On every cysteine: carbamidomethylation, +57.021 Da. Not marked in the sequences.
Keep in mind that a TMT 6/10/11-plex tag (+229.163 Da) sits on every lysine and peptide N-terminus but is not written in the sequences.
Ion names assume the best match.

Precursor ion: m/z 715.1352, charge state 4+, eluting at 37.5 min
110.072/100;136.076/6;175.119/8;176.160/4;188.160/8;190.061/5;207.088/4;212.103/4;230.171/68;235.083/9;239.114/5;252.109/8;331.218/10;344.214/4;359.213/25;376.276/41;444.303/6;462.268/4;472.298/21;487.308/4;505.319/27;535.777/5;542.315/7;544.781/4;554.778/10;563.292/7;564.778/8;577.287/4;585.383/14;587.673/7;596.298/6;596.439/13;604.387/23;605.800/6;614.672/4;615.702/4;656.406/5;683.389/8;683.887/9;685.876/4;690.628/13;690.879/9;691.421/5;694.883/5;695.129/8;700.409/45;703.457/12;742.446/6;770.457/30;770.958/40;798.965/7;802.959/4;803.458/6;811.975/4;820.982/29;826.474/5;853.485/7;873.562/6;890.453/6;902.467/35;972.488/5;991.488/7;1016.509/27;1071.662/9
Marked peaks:
  110.072 immonium H
  230.171 intact tag
  239.114 internal-HT
  252.109 internal-NH
  331.218 a1
  359.213 b1
  376.276 y1
  444.303 a2
  472.298 b2
  487.308 y2-H2O
  505.319 y2
  577.287 b8(2+)
  585.383 b3
  596.298 b14(3+)
  604.387 y3
  614.672 y15(3+)
  700.409 b4
  703.457 y4
  873.562 y6
  902.467 b6
  1016.509 b7
  1071.662 y8
Proposed peptides:
- ELLDSDNHTGTAM(ox)RPTGIVVEK - 0.99
Chemical formula: C116[13C]8H207N31[15N]2O41S
Theoretical neutral mass: 2856.5057 Da
Mass error: +2.1 ppm
Bond coverage: 13 of 21
Protein match: Folliculin-interacting protein 1 (Fnip1, Q68FD7)
Observed mass: 2856.512 Da
Residues whose order the peaks leave open: S5-D6, T9-R14, P15-T16, G17-I18

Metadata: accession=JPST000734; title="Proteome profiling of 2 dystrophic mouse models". Species: Mus musculus. Experimental condition: strain: C57BL/6 background; material: tibialis anterior muscle; health: mixed: healthy and Duchenne muscular dystrophy models; time: 16 weeks of age; multiplexed genotypes: wild type, mdx, mdx52 (3 mice each); fraction: IEF fraction 64. Cleaved with trypsin. Instrument: Q Exactive, HCD.